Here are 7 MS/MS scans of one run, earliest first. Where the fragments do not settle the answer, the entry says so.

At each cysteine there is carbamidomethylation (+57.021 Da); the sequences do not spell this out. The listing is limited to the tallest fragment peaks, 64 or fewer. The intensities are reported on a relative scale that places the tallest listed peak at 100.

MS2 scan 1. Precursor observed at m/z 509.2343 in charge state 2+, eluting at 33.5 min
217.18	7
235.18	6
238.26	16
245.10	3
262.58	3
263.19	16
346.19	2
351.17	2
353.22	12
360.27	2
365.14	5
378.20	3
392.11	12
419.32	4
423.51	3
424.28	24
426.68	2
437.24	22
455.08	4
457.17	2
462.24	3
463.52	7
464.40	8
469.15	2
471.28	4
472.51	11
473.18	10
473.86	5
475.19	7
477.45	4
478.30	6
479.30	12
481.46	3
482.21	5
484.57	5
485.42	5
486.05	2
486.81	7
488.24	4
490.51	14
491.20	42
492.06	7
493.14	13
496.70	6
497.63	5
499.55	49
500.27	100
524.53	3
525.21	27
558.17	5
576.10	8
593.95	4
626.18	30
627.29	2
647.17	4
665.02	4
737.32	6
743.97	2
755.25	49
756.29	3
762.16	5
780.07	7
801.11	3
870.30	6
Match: FDETTADGR[+6.0201] [99%]
Intensity explained: 52%
Species: Mus musculus
Neutral mass: 1016.454 Da
Peak identities: 238.26 y2 +GR[+6.0201], 353.22 y3 +D, 424.28 y4 +A, 525.21 y5 +T, 626.18 y6 +T, 755.25 y7 +E, 870.30 y8 +D, 392.11 b3 +FDE, 493.14 b4 +T, 737.32 y7-H2O, 245.10 b2-H2O, 475.19 b4-H2O, 576.10 b5-H2O, 647.17 b6-H2O, 762.16 b7-H2O, 235.18 a2, 263.19 b2 or y5 2+, 500.27 parent-H2O 2+, 627.29 y6 M+1, 756.29 y7 M+1

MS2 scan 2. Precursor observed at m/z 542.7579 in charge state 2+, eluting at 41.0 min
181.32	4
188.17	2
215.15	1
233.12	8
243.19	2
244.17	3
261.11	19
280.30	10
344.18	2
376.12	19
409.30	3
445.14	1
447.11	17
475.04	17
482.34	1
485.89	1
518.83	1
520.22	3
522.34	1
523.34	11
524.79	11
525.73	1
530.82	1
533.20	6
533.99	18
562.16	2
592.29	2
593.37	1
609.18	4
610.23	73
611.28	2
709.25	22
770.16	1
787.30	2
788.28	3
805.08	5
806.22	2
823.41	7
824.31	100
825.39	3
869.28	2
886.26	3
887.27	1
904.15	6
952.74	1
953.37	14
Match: MEDVSNEVR[+6.0201] [99%]
Intensity explained: 85%
Species: Mus musculus
Neutral mass: 1083.501 Da
Peak identities: 280.30 y2 +VR[+6.0201], 409.30 y3 +E, 523.34 y4 +N, 610.23 y5 +S, 709.25 y6 +V, 824.31 y7 +D, 953.37 y8 +E, 261.11 b2 +ME, 376.12 b3 +D, 475.04 b4 +V, 562.16 b5 +S, 805.08 b7 +NE, 904.15 b8 +V, 243.19 b2-H2O, 788.28 b7-NH3, 886.26 b8-H2O, 233.12 a2, 447.11 a4, 533.99 parent-H2O 2+, 611.28 y5 M+1, 825.39 y7 M+1

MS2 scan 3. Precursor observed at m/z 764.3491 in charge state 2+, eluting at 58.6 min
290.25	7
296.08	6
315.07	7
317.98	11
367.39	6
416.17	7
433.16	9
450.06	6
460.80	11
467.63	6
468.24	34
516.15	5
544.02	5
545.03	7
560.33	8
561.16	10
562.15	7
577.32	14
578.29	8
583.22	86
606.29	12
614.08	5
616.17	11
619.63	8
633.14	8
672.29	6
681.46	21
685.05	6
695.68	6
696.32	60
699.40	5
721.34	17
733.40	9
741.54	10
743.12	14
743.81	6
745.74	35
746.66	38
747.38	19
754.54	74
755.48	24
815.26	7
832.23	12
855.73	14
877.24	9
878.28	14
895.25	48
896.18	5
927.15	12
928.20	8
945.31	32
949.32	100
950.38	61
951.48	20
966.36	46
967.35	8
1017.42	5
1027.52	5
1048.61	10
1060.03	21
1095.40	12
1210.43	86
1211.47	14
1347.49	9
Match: WMDEAQALDTADR[+6.0201] [99%]
Intensity explained: 46%
Species: Mus musculus
Neutral mass: 1526.684 Da
Peak identities: 296.08 y2 +DR[+6.0201], 468.24 y4 +TA, 583.22 y5 +D, 696.32 y6 +L, 895.25 y8 +QA, 966.36 y9 +A, 1095.40 y10 +E, 1210.43 y11 +D, 317.98 b2 +WM, 433.16 b3 +D, 633.14 b5 +EA, 832.23 b7 +QA, 945.31 b8 +L, 1347.49 b12, 450.06 y4-H2O, 877.24 y8-H2O, 878.28 y8-NH3, 544.02 b4-H2O, 545.03 b4-NH3, 743.12 b6-H2O, 815.26 b7-NH3, 927.15 b8-H2O, 896.18 y8 M+1, 967.35 y9 M+1, 1211.47 y11 M+1

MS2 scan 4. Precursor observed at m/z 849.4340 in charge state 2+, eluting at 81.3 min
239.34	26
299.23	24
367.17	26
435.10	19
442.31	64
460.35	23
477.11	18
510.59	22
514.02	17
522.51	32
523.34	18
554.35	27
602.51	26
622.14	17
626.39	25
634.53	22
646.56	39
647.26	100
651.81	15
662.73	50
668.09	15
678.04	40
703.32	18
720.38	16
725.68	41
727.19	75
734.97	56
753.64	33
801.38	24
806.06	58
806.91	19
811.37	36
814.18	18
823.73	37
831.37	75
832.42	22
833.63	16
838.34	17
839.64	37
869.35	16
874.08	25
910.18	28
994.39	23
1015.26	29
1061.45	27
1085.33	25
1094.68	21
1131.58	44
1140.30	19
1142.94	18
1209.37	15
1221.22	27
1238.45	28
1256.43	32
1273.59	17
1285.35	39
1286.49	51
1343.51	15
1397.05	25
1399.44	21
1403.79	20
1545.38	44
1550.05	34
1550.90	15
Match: ANLISEDIESAISDSK[+6.0201] [50%]
Neutral mass: 1696.853 Da
Peak identities: 442.31 y4, 626.39 y6 +AI, 1286.49 y12, 1399.44 y13 +I, 814.18 y15 2+ +NL, 299.23 b3 +ANL, 1256.43 b12, 1343.51 b13 +S, 1545.38 b15 +DS, 838.34 b8-H2O, 1238.45 b12-H2O

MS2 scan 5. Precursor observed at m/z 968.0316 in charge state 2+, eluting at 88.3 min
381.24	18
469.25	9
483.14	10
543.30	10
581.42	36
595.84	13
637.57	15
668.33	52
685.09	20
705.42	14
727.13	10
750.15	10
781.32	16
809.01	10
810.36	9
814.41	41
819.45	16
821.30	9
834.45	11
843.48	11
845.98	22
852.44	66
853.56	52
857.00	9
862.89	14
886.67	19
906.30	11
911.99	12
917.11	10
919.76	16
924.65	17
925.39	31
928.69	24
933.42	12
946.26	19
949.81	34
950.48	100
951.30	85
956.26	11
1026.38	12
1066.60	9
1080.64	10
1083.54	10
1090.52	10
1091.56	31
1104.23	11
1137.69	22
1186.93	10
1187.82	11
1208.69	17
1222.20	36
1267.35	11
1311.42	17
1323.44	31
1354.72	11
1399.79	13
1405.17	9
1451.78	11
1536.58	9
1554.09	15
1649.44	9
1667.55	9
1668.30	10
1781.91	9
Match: IIQEQDAGLDALSSIISR[+6.0201] [99%]
Intensity explained: 34%
Species: Mus musculus
Neutral mass: 1934.049 Da
Peak identities: 381.24 y3 +ISR[+6.0201], 581.42 y5 +SI, 668.33 y6 +S, 852.44 y8 +AL, 1080.64 y10 +LD, 1137.69 y11 +G, 1208.69 y12 +A, 1323.44 y13 +D, 1451.78 y14 +Q, 727.13 b6, 1083.54 b10, 1354.72 b13 +ALS, 834.45 y8-H2O, 1066.60 b10-NH3, 781.32 b7-NH3 or y7, 950.48 b9-H2O or y9-NH3

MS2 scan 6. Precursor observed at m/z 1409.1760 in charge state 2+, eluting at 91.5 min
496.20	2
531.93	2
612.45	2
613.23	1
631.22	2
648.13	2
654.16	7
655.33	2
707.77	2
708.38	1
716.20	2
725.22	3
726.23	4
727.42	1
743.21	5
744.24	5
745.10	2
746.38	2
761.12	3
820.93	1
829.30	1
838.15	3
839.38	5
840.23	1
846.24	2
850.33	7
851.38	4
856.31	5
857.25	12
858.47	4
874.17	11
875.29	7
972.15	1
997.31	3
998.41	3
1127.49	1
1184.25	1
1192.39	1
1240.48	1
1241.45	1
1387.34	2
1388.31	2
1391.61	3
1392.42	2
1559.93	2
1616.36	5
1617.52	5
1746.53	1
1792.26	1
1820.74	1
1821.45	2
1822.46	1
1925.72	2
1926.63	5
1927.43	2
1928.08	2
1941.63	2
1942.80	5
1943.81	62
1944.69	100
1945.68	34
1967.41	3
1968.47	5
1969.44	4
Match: SSEMNVLIPTEGGDFNEFPVPEQFK[+6.0201] [90%]
Intensity explained: 39%
Species: Mus musculus
Neutral mass: 2816.337 Da
Peak identities: 654.16 y5, 850.33 y7 +PV, 997.31 y8 +F, 1943.81 y17, 648.13 b6, 761.12 b7 +L, 874.17 b8 +I, 1925.72 y17-H2O, 1926.63 y17-NH3, 631.22 b6-NH3, 743.21 b7-H2O, 744.24 b7-NH3, 856.31 b8-H2O, 857.25 b8-NH3, 655.33 y5 M+1, 745.10 b7-NH3 M+1, 851.38 y7 M+1, 875.29 b8 M+1, 1927.43 y17-NH3 M+1

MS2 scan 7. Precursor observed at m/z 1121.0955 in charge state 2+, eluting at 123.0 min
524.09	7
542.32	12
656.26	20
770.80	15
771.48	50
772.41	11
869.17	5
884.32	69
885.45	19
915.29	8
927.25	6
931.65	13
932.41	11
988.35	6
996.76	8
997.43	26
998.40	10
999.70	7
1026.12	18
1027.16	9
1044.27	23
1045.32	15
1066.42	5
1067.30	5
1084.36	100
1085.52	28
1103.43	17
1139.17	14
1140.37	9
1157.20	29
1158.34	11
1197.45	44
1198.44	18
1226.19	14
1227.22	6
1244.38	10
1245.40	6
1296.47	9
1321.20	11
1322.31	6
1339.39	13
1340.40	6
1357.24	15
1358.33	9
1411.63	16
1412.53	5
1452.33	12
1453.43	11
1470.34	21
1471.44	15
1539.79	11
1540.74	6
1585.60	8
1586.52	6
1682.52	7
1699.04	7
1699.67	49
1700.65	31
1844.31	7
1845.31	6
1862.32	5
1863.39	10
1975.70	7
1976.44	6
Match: ELEAVCQDVLSLLDNYLIK[+6.0201] [99%]
Intensity explained: 67%
Species: Mus musculus
Neutral mass: 2240.176 Da
Peak identities: 542.32 y4, 656.26 y5 +N, 771.48 y6 +D, 884.32 y7 +L, 997.43 y8 +L, 1084.36 y9 +S, 1197.45 y10 +L, 1296.47 y11 +V, 1411.63 y12 +D, 1539.79 y13 +Q, 770.80 y13 2+, 1699.67 y14 +C, 999.70 y17 2+ +EAV, 1044.27 b9, 1244.38 b11 +LS, 1585.60 b14 +LLD, 1975.70 b17 +NYL, 1066.42 y9-H2O, 524.09 b5-H2O, 927.25 b8-H2O, 1339.39 b12-H2O, 1682.52 b15-NH3, 772.41 y6 M+1, 885.45 y7 M+1, 998.40 y8 M+1, 1045.32 b9 M+1, 1085.52 y9 M+1, 1198.44 y10 M+1, 1245.40 b11 M+1, 1412.53 y12 M+1, 1540.74 y13 M+1, 1586.52 b14 M+1, 1700.65 y14 M+1

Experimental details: The sample was prepared from Mus musculus. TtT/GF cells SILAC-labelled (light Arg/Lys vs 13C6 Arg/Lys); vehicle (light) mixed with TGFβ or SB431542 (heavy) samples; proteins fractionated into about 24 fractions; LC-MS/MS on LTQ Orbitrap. Conditions of this sample: strain: TtT/GF; material: cultured cells; silac mix: vehicle (light) and SB431542 TGFβ receptor I inhibitor (heavy); fraction: fraction 1. Proteolytic enzyme: trypsin. These spectra were measured on LTQ Orbitrap. Expect fragment mass errors of up to 0.5 m/z.